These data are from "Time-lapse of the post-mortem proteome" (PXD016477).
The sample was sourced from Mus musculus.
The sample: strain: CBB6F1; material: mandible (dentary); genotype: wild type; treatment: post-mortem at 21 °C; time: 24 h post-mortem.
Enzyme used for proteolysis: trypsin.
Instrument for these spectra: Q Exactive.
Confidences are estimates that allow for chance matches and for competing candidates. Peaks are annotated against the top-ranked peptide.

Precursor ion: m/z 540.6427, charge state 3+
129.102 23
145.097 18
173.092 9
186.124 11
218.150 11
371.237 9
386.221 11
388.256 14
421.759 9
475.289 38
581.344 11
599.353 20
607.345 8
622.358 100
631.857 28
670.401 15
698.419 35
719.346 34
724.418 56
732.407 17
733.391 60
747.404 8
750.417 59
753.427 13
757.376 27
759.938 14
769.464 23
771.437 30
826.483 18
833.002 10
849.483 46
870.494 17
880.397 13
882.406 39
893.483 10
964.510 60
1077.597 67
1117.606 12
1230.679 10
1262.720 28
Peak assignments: 129.102 [y1-18] | 145.097 [a2] | 173.092 [b2] | 186.124 [int GK] | 218.150 [y2] | 386.221 [b8^2] | 388.256 [y4] | 475.289 [y5] | 622.358 [y6] | 631.857 [y12^2] | 724.418 [y14^2] | 732.407 [y7-18] | 733.391 [y7-17] | 750.417 [y7] | 753.427 [b8-18] | 759.938 [y15^2] | 771.437 [b8] | 849.483 [y8] | 964.510 [y9] | 1077.597 [y10] | 1262.720 [y12]
Top hit: TAGKGKLDVQFSGLAK
Assignment confidence: 99%
Calculated mass: 1618.9043 Da; Precursor error: +1.2 ppm; Share of listed intensity explained: 69%; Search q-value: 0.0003; Precursor neutral mass: 1618.906 Da; Stretches of unproven order: G3-K4, G5-K6, G13-L14, A15-K16